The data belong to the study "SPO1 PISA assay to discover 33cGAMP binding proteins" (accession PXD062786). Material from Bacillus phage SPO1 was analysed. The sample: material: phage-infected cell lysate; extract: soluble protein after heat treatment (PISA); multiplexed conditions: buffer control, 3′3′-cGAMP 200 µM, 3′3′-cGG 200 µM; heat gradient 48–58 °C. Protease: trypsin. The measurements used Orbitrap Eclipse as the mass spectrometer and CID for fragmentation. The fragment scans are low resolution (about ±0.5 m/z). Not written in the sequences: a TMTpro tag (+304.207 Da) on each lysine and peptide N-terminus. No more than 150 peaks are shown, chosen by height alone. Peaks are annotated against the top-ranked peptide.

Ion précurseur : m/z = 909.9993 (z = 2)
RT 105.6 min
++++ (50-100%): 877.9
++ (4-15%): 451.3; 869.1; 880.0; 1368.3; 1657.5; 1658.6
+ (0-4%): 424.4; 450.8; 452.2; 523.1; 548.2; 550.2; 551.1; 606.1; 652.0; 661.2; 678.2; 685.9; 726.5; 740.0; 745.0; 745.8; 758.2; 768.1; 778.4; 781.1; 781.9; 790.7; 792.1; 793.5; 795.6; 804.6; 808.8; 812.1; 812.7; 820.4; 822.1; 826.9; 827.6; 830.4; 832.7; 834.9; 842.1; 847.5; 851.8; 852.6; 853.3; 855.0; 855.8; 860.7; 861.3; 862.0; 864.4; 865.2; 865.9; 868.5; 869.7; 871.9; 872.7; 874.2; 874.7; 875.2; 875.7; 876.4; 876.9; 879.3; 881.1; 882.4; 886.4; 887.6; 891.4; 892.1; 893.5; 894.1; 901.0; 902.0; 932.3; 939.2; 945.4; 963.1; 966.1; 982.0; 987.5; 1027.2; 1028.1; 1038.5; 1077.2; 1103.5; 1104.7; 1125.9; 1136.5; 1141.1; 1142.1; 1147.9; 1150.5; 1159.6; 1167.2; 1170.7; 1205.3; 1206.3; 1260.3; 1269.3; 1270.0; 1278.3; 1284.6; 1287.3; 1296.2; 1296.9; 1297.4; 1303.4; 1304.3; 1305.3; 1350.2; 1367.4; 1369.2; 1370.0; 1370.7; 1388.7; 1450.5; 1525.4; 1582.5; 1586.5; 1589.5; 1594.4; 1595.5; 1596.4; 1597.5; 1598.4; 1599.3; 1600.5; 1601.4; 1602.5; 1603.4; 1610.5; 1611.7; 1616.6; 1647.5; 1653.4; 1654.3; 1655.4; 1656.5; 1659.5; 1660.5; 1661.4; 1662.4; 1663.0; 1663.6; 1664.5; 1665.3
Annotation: 451.3 (y1); 550.2 (y2); 1038.5 (y6); 523.1 (b2); 652.0 (b3); 781.1 (b4); 880.0 (b5); 1269.3 (b8); 1368.3 (b9); 901.0 (parent-18(2+)); 551.1 (y2 13C); 781.9 (b4 13C); 881.1 (b5 13C); 1369.2 (b9 13C)
Shortlist:
  FAEEVM[+15.9949]NQVK 0.99
Modifications: oxidation on M6 | Formula: C68[13C]14H133N15[15N]4O24S | Calculated mass: 1817.9843 Da | Share of listed intensity explained: 15% | Backbone bonds with an ion: 6 of 9 | Cleavage: one end was not made by the enzyme